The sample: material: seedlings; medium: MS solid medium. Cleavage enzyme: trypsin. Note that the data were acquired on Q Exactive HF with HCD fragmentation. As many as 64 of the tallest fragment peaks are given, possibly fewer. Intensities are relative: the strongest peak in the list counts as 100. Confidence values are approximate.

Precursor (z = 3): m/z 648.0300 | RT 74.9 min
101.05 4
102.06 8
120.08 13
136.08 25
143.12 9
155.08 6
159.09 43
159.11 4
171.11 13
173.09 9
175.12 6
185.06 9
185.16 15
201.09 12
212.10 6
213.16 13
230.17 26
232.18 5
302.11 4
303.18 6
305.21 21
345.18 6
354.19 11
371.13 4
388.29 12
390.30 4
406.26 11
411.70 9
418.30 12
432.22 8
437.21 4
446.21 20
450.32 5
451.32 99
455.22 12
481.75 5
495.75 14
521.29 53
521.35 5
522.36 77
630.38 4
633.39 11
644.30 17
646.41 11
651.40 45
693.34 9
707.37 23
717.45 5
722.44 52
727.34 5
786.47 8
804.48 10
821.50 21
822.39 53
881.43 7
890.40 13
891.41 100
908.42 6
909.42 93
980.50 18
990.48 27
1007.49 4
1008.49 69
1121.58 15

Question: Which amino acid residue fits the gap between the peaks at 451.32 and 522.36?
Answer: Peak-to-peak difference 71.04; matches alanine (A), residue mass 71.04.

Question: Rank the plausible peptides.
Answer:
  [TMTpro]-TDWDSVIVAEAK[TMTpro], probability 0.99

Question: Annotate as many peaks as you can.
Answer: 891.41 [b5-H2O]; 451.32 [y1]; 909.42 [b5]; 522.36 [y2]; 1008.49 [b6]; 521.29 [b2]; 822.39 [b4]; 722.44 [y4]; 651.40 [y3]; 159.09 [immonium W]; 990.48 [b6-H2O]; 707.37 [b3]; 821.50 [y5]; 305.21 [tag ion]; 980.50 [a6]; 1121.58 [b7]; 185.16 [internal VI-CO]; 213.16 [internal VI]; 171.11 [internal VA]; 201.09 [internal AE]; 633.39 [y3-H2O]; 406.26 [b1]; 804.48 [y5-NH3]; 143.12 [internal VA-CO]; 173.09 [internal AE-CO]; 102.06 [immonium E]; 881.43 [a5]; 302.11 [internal DW]

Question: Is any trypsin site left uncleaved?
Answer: Missed cleavages: none.

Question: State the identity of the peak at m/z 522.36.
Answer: The peak at m/z 522.36 is the ion y2, which here means the last 2 residues (AK), charge 1+.